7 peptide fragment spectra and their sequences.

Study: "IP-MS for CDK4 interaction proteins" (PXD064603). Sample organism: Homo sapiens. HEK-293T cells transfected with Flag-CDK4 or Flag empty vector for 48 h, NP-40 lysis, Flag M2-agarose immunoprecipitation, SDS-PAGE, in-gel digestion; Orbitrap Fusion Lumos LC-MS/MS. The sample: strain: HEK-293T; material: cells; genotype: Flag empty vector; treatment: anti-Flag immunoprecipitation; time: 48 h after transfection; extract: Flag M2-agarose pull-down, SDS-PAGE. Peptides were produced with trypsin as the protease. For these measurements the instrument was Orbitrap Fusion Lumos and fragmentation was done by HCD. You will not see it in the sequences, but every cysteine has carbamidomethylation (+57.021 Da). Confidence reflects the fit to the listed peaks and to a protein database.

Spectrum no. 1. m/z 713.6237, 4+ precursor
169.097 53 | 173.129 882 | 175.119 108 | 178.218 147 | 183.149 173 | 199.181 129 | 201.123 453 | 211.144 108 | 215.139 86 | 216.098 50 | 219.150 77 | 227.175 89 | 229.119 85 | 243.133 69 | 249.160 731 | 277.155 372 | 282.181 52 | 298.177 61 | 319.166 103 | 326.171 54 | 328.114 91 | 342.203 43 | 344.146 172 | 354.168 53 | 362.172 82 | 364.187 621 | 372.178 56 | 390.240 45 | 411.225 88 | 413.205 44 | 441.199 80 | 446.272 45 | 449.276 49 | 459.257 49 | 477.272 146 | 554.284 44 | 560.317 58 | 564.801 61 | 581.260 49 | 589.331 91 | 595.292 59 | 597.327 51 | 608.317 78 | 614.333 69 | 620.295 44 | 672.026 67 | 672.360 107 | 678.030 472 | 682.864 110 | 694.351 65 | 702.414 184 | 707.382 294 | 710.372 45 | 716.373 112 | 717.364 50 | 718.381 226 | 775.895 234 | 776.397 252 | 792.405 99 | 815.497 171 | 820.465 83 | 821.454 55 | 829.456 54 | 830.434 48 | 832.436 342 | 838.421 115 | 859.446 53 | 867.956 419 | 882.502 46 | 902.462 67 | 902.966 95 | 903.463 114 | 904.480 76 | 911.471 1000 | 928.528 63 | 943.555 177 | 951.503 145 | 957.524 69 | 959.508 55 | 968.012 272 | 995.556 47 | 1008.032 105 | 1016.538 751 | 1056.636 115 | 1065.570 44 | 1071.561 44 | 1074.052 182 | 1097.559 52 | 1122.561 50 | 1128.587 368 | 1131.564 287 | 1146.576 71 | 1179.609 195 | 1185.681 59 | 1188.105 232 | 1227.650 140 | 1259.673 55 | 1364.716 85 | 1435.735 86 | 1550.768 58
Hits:
#1 SIYILDDPLSALDAHVGNHIFNSAIR [secure]
Labelled peaks: {"173.13": "a2", "175.12": "y1", "183.15": "PL-CO internal", "199.18": "IL-CO internal", "201.12": "b2", "211.14": "PL internal", "227.18": "IL internal", "229.12": "LD internal", "249.16": "IY-CO internal", "277.16": "IY internal", "298.18": "PLS internal", "326.17": "DPL internal", "328.11": "DDP internal", "342.20": "ILD internal", "344.15": "LDD internal", "364.19": "b3", "390.24": "IYI internal", "413.21": "DPLS internal", "441.20": "LDDP internal", "446.27": "y4", "449.28": "a4", "459.26": "b4-H2O", "477.27": "b4", "560.32": "y5", "564.80": "y10 2+", "597.33": "PLSALD internal", "614.33": "y11 2+", "678.03": "y19 3+", "682.86": "y12 2+", "707.38": "y6", "716.37": "y20 3+", "718.38": "y13 2+", "775.90": "y14 2+", "776.40": "y14 2+ isotope", "792.41": "y22 3+", "820.47": "y7", "832.44": "y15 2+", "859.45": "y16-NH3 2+", "867.96": "y16 2+", "902.46": "y17-H2O 2+", "902.97": "y17-NH3 2+", "903.46": "y17-NH3 2+ isotope", "911.47": "y17 2+", "957.52": "y8", "959.51": "y18-NH3 2+", "968.01": "y18 2+", "1008.03": "y19-NH3 2+", "1016.54": "y19 2+", "1071.56": "y9", "1074.05": "y20 2+", "1122.56": "y21-H2O 2+", "1128.59": "y10", "1131.56": "y21 2+", "1146.58": "b21 2+", "1179.61": "y22-NH3 2+", "1188.11": "y22 2+", "1227.65": "y11", "1364.72": "y12", "1435.74": "y13", "1550.77": "y14"}

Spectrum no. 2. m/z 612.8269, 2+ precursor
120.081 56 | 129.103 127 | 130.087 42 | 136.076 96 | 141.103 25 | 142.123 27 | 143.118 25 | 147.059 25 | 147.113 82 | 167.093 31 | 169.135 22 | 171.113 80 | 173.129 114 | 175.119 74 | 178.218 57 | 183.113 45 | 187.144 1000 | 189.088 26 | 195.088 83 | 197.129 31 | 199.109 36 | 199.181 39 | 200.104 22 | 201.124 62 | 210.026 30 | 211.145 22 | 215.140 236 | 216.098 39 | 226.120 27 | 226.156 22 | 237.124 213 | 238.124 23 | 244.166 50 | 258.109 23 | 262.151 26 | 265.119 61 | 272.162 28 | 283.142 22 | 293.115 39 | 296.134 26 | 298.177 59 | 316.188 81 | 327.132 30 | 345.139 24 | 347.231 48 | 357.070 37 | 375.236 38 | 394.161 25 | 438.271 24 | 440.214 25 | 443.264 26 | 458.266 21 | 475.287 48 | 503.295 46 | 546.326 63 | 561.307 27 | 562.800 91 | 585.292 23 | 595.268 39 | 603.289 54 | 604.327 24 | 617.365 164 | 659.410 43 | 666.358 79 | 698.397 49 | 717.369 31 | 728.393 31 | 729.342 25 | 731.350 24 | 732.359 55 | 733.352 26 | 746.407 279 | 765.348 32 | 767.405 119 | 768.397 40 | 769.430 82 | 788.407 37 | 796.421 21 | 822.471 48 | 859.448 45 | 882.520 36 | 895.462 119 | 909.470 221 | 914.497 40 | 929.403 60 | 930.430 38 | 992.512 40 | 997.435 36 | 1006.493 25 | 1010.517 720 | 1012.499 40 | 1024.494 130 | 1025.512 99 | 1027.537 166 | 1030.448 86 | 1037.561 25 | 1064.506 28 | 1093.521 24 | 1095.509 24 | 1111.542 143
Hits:
#1 TITYEAAQTVK [secure]
Labelled peaks: {"129.10": "y1-H2O", "130.09": "y1-NH3", "136.08": "imm(Y)", "147.11": "y1", "173.13": "TV-CO internal", "183.11": "TV-H2O internal", "187.14": "a2", "197.13": "b2-H2O", "200.10": "AQ internal", "201.12": "TV internal", "215.14": "b2", "237.12": "TY-CO internal", "265.12": "TY internal", "293.12": "YE internal", "298.18": "b3-H2O", "316.19": "b3", "347.23": "y3", "394.16": "TYE internal", "458.27": "y4-NH3", "475.29": "y4", "546.33": "y5", "617.37": "y6", "728.39": "y7-H2O", "732.36": "b7-H2O", "746.41": "y7", "909.47": "y8", "992.51": "y9-H2O", "1010.52": "y9"}

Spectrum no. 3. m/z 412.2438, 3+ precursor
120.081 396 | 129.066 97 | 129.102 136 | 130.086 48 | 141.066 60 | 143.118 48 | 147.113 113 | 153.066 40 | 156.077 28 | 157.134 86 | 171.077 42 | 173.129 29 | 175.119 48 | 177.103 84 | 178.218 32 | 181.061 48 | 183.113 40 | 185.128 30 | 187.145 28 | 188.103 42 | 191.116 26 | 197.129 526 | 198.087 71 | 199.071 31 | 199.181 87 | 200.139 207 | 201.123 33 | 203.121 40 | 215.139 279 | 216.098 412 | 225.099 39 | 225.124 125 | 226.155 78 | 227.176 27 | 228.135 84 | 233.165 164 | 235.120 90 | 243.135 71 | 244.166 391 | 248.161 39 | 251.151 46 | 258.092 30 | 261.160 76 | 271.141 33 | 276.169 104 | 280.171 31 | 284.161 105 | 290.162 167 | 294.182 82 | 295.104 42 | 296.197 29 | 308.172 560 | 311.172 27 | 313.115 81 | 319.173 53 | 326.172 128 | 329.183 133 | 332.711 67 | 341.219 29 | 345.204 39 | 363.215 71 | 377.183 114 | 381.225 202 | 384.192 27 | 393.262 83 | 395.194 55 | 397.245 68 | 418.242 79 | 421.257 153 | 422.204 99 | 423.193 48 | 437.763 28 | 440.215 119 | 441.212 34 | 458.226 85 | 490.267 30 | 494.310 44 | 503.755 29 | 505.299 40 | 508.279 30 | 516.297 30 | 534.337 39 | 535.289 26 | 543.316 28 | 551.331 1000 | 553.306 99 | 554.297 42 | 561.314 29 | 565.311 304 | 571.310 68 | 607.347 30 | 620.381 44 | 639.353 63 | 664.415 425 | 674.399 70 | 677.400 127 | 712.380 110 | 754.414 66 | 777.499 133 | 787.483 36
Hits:
#1 ELTNLLGLHPK [secure]
Labelled peaks: {"129.10": "y1-H2O", "130.09": "y1-NH3", "147.11": "y1", "191.12": "y3 2+", "215.14": "a2", "225.12": "b2-H2O", "226.16": "y2-H2O", "243.14": "b2", "244.17": "y2", "276.17": "y5 2+", "308.17": "GLH internal", "311.17": "LTN-H2O internal", "326.17": "b3-H2O", "329.18": "LTN internal", "332.71": "y6 2+", "341.22": "NLL internal", "363.22": "y3-H2O", "381.23": "y3", "421.26": "LGLH internal", "437.76": "y8-NH3 2+", "440.22": "b4-H2O", "458.23": "b4", "494.31": "y4", "543.32": "a5", "551.33": "y5", "571.31": "b5", "664.42": "y6", "777.50": "y7"}

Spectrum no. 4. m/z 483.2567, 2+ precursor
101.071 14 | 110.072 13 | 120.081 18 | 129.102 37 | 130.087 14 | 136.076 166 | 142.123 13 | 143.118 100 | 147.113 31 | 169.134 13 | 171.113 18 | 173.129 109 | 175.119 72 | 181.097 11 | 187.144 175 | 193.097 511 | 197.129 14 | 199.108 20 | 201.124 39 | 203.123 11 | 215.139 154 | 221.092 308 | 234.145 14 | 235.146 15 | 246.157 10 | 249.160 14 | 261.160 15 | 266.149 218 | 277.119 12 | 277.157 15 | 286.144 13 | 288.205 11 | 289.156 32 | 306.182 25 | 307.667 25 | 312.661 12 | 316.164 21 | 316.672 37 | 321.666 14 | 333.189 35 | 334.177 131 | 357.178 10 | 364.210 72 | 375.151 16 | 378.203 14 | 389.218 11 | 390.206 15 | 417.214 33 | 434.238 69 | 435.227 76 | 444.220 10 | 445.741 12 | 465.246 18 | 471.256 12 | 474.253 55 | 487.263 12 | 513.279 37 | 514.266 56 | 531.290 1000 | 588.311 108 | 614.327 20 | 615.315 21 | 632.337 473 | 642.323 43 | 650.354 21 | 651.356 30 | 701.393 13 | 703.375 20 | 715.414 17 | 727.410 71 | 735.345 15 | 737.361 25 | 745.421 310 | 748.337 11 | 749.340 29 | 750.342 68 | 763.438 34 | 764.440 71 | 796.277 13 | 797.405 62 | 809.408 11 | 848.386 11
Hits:
#1 GYLTPTSAR [secure]
Labelled peaks: {"136.08": "imm(Y)", "171.11": "TP-CO internal", "175.12": "y1", "181.10": "TP-H2O internal", "187.14": "LT-CO internal", "193.10": "a2", "197.13": "LT-H2O internal", "199.11": "TP internal", "215.14": "LT internal", "221.09": "b2", "246.16": "y2", "249.16": "YL-CO internal", "266.15": "y5 2+", "277.16": "YL internal", "306.18": "a3", "307.67": "y6-H2O 2+", "316.16": "b3-H2O", "316.67": "y6 2+", "333.19": "y3", "334.18": "b3", "357.18": "PTSA internal", "364.21": "y7-H2O 2+", "378.20": "YLT internal", "417.21": "b4-H2O", "434.24": "y4", "435.23": "b4", "445.74": "y8-H2O 2+", "474.25": "prec-H2O 2+", "513.28": "y5-H2O", "514.27": "b5-H2O", "531.29": "y5", "614.33": "y6-H2O", "615.32": "b6-H2O", "632.34": "y6", "727.41": "y7-H2O", "745.42": "y7"}

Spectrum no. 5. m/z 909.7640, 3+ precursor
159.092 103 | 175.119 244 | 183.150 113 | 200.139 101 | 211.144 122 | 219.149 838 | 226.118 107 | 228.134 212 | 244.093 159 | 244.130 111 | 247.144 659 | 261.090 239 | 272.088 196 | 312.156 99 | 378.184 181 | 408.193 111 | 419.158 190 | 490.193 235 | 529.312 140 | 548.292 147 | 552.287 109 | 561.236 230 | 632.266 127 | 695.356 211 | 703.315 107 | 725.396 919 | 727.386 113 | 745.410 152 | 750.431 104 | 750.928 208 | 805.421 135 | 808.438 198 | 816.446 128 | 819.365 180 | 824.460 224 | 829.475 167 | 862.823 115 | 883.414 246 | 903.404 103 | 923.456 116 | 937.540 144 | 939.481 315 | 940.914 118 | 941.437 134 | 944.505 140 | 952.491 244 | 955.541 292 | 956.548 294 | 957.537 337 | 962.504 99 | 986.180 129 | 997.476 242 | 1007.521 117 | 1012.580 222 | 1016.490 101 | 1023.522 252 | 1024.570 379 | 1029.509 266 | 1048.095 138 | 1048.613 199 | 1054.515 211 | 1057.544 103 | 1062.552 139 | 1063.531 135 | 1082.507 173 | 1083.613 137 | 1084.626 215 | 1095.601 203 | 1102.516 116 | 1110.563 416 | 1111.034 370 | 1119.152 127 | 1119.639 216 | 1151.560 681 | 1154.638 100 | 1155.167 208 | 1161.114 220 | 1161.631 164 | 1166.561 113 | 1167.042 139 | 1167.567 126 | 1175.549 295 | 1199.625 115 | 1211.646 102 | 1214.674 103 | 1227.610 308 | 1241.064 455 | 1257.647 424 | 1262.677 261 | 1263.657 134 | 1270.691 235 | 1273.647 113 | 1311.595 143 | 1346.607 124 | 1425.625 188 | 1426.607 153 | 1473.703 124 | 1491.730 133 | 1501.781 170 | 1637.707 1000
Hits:
#1 FVMEGGLLDKPDNCPDMLFELMR [secure]
Labelled peaks: {"175.12": "y1", "219.15": "a2", "228.13": "GGL internal", "244.09": "EGG internal", "247.14": "b2", "378.18": "b3", "548.29": "y4", "695.36": "y5", "808.44": "y6", "819.37": "y13 2+", "883.41": "y14 2+", "939.48": "y7", "940.91": "y15 2+", "997.48": "y16 2+", "1054.52": "y8", "1082.51": "y18 2+", "1102.52": "y19-NH3 2+", "1111.03": "y19 2+", "1151.56": "y9", "1166.56": "y20-H2O 2+", "1167.04": "y20-NH3 2+", "1175.55": "y20 2+", "1241.06": "y21 2+", "1311.60": "y10", "1425.63": "y11", "1637.71": "y13"}

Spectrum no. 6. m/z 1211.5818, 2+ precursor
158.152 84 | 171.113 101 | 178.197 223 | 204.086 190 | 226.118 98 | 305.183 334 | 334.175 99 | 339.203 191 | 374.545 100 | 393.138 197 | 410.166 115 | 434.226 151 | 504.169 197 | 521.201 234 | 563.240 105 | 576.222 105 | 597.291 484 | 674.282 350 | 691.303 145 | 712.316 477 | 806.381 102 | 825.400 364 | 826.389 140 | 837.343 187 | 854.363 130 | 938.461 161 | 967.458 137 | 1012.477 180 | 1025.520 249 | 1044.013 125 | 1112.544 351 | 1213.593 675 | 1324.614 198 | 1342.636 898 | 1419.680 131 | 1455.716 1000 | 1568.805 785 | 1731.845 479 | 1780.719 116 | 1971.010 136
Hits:
#1 AVYDNQYLLETSSLLDYEGTK [secure]
Labelled peaks: {"171.11": "b2", "305.18": "y3", "334.18": "b3", "393.14": "YDN internal", "434.23": "y4", "521.20": "YDNQ internal", "563.24": "b5", "597.29": "y5", "674.28": "b6-NH3", "691.30": "b6", "712.32": "y6", "825.40": "y7", "837.34": "b7-NH3", "854.36": "b7", "967.46": "b8", "1025.52": "y9", "1112.54": "y10", "1213.59": "y11", "1324.61": "y12-H2O", "1342.64": "y12", "1455.72": "y13", "1568.81": "y14", "1731.85": "y15"}

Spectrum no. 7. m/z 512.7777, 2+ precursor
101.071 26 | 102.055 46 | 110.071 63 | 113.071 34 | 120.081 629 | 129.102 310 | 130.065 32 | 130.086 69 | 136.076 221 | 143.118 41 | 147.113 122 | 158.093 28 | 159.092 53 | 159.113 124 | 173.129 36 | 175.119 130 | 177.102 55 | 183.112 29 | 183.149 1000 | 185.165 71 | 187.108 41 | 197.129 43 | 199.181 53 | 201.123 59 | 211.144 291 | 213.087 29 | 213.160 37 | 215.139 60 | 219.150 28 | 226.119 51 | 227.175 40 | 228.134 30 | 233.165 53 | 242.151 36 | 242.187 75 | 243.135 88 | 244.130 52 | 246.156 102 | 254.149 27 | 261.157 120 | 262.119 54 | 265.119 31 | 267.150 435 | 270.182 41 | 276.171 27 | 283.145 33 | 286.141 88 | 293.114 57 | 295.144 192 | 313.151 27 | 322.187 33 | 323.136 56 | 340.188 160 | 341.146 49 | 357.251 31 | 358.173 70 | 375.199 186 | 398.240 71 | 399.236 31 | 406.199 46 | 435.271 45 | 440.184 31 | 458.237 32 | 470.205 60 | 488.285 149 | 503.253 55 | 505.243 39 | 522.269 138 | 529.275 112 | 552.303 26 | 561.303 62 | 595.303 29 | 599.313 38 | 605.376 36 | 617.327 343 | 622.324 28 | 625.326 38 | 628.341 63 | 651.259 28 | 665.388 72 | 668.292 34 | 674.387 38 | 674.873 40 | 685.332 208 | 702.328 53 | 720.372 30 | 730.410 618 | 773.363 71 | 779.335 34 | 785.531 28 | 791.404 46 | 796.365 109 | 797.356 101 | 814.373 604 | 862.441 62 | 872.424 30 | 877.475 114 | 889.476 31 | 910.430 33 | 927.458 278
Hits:
#1 FFIELEAR [secure]
Labelled peaks: {"102.06": "imm(E)", "120.08": "imm(F)", "158.09": "y1-NH3", "175.12": "y1", "246.16": "y2", "267.15": "a2", "295.14": "b2", "358.17": "y3-NH3", "375.20": "y3", "488.29": "y4", "599.31": "y5-H2O", "617.33": "y5", "730.41": "y6", "877.48": "y7"}